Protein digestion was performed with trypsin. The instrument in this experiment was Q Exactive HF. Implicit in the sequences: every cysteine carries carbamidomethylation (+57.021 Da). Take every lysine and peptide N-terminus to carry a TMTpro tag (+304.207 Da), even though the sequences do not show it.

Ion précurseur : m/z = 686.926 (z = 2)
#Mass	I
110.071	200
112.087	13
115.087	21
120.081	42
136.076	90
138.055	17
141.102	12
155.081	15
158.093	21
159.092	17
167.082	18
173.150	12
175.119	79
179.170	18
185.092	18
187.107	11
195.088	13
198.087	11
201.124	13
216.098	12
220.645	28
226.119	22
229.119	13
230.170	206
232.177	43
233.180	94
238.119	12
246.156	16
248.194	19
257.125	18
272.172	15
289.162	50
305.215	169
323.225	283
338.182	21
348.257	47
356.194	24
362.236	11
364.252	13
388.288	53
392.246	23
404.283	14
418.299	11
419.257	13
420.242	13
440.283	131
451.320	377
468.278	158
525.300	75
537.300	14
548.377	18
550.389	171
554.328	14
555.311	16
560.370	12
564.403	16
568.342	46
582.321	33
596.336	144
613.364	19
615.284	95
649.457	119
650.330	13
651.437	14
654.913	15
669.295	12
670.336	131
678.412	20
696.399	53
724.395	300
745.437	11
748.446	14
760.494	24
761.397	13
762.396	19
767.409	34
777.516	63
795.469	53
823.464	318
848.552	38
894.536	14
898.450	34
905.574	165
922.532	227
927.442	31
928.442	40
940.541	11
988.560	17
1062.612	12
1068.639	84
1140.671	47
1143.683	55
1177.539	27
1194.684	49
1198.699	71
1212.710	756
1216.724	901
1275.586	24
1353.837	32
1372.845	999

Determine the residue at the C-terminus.
Lysine, written K.

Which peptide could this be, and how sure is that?
YGAQVVK
Assignment confidence: very high

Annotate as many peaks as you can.
1372.845 (parent+), 451.320 (y1+), 823.464 (b5+), 724.395 (b4+), 922.532 (b6+), 550.389 (y2+), 305.215 (tag ion), 905.574 (y6+), 468.278 (b1+), 596.336 (b3+), 440.283 (a1+), 649.457 (y3+), 136.076 (imm(Y)), 525.300 (b2+), 777.516 (y4+), 795.469 (a5+), 696.399 (a4+), 568.342 (a3+), 848.552 (y5+), 760.494 (y4-NH3+), 356.194 (int(GAQV)), 678.412 (parent-NH3++), 257.125 (int(GAQ)), 894.536 (a6+)

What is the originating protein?
BTB/POZ domain-containing protein 9 (Btbd9, Q5PQR3), residues 282 to 288 (not unique: other genes encoding it, 1).

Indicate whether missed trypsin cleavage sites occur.
No site was missed.